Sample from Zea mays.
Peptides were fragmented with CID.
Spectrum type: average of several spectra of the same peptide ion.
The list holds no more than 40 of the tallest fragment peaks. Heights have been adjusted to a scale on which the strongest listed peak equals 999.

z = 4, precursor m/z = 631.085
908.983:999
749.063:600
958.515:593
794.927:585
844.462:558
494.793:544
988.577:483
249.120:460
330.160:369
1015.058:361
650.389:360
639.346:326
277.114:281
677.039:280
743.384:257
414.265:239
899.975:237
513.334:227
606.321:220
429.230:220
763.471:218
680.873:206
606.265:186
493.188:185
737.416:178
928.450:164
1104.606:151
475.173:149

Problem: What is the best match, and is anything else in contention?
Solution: FESELVEVDLEKDPQIHVGPLK [0.99]

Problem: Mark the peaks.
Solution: 249.120 = a2, 277.114 = b2, 330.160 = internal SEL, 414.265 = y4, 429.230 = internal SELV, 475.173 = b4-H2O, 493.188 = b4, 494.793 = y9^2, 513.334 = y5, 606.265 = b5, 606.321 = y16^3, 639.346 = y17^3, 650.389 = y6, 677.039 = y18^3, 680.873 = y12^2, 737.416 = y13^2, 749.063 = y20^3, 763.471 = y7, 794.927 = y14^2, 844.462 = y15^2, 899.975 = y16-H2O^2, 908.983 = y16^2, 958.515 = y17^2, 988.577 = y9, 1015.058 = y18^2